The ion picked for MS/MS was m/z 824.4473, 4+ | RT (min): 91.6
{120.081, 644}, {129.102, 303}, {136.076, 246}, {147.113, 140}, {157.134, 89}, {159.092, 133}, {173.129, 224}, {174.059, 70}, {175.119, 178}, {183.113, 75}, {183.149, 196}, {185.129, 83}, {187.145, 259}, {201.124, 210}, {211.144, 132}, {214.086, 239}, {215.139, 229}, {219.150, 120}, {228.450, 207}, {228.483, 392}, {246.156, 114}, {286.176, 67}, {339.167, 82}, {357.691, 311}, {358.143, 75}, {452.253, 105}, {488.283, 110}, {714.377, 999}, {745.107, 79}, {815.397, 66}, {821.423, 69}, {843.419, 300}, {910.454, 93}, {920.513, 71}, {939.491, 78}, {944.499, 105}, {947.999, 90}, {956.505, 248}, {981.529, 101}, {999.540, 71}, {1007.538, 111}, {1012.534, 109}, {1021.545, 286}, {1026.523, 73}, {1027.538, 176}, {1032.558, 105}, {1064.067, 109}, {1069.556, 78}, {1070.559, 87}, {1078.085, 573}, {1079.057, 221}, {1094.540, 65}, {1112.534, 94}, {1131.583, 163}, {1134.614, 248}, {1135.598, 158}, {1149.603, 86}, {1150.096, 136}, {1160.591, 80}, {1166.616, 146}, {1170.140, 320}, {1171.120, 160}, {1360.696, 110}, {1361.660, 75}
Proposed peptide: VTAEVVLAHLGGGSTSRATSFLLALEPELEAR
Confidence in the match: 0.90
Modifications: none
Formula: C145H240N40O47
Precursor mass error: -0.6 ppm
Backbone bonds with an ion: 13 of 31
Protein match: Dolichyl-diphosphooligosaccharide--protein glycosyltransferase subunit 1 (RPN1, P04843)
Protein positions: 49-80
Species: Homo sapiens
Measured neutral mass: 3293.760 Da
Residues the ladder does not order: V1-T2, A3-H9, G11-S20, P27-E28, L29-E30
Fragment assignments: 120.081 is Imm-F; 157.134 is internal-LA-CO; 173.129 is a2; 175.119 is y1; 183.113 is b2-H2O; 185.129 is internal-LA; 201.124 is b2; 246.156 is y2; 357.691 is y6 2+; 488.283 is y4; 714.377 is y6; 843.419 is y7; 920.513 is b9; 939.491 is y8-NH3; 947.999 is b20 2+; 956.505 is y8; 1012.534 is b21-H2O 2+; 1021.545 is b21 2+; 1027.538 is y9; 1069.556 is b22-NH3 2+; 1078.085 is b22 2+; 1131.583 is y22 2+; 1134.614 is b23 2+; 1170.140 is b24 2+

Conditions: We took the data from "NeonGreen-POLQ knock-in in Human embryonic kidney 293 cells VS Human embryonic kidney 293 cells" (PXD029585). The biological source of the sample is Homo sapiens. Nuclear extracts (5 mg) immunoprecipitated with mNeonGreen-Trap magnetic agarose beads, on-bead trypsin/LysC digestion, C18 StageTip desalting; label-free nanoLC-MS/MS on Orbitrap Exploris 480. Peptides were generated by digestion with trypsin. For these measurements the instrument was Orbitrap Exploris 480 and fragmentation was done by HCD.